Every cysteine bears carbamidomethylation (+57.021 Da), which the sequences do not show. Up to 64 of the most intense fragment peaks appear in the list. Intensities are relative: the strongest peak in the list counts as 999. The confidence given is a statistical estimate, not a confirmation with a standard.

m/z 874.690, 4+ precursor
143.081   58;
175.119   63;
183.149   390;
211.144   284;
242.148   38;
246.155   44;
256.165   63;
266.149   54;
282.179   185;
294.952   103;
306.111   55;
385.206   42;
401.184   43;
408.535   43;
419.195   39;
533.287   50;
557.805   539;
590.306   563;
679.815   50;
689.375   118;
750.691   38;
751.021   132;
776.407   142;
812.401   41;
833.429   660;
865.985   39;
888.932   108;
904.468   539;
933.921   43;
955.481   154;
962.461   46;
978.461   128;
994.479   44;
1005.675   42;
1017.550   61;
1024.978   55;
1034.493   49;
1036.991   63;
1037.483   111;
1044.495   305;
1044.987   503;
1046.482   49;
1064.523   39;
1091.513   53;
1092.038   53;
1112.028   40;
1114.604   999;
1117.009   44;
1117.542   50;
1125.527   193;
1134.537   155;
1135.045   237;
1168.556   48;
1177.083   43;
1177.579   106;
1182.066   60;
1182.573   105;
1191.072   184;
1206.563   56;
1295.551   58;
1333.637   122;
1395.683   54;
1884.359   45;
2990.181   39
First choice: AALEMQNYRQQKGWAFGSNSLPIAGSVGMGVAR selected as M+1
Confidence: 0.55
Competing matches: AALEMQN[+0.9840]YRQQKGWAFGSNSLPIAGSVGMGVAR (confidence 0.10); AALEMQNYRQ[+0.9840]QKGWAFGSNSLPIAGSVGMGVAR (confidence 0.10); AALEMQ[+0.9840]NYRQQKGWAFGSNSLPIAGSVGMGVAR (confidence 0.10)
Source protein: Protein Smaug homolog 2 (SAMD4B, Q5PRF9)
Protein positions: 538-570
Neutral mass: 3494.731 Da (M+1 peak)
Peak labels, taking the likeliest candidate:
  143.081 b2
  175.119 y1
  183.149 LP-CO internal
  211.144 LP internal
  242.148 IAG internal
  246.155 y2
  256.165 b3
  282.179 PIA internal
  385.206 b4
  533.287 y5
  557.805 y12++
  590.306 y6
  689.375 y7
  776.407 y8
  833.429 y9
  904.468 y10
  1017.550 y11
  1114.604 y12
  1125.527 b20-H2O++
  1134.537 b20++
  1135.045 b20++ iso1
  1182.066 b21-H2O++
  1182.573 b21-H2O++ iso1
  1191.072 b21++
  1333.637 b11

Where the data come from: organism=Homo sapiens. Proteolytic enzyme: trypsin. Method used for fragmentation: HCD.